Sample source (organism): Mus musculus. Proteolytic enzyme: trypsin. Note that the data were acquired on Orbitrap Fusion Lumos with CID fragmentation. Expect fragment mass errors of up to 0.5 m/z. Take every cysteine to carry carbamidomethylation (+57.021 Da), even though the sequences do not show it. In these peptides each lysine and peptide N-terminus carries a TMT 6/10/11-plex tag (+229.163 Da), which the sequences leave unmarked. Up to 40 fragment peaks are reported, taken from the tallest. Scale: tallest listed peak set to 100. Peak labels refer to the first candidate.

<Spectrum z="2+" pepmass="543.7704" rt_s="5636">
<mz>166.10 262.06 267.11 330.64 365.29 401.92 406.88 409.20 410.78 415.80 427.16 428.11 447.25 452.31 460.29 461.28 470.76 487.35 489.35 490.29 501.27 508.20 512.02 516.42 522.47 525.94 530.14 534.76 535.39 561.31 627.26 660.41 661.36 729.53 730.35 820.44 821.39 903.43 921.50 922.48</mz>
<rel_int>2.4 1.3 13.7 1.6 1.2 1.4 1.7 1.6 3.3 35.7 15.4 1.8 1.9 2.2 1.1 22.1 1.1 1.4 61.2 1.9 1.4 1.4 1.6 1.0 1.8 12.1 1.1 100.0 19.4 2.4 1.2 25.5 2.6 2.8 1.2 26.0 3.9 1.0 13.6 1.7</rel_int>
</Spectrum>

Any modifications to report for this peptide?
No, nothing to report.

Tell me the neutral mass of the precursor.
A neutral mass of 1085.526 Da follows from (m/z − 1.00728) × 2.

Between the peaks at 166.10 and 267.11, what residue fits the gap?
The spacing of 101.01 matches threonine (T), whose residue mass is 101.05.

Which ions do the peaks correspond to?
y1 at 166.10; y2 at 267.11; y3 at 427.16; b3 at 561.31; b4 at 660.41; b5 at 820.44; b6 at 921.50; parent-18(2+) at 534.76; y3 13C at 428.11; b4 13C at 661.36; b5 13C at 821.39; b6 13C at 922.48

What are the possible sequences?
#1 TETVCTF (98%)

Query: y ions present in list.
y1, y2 and y3.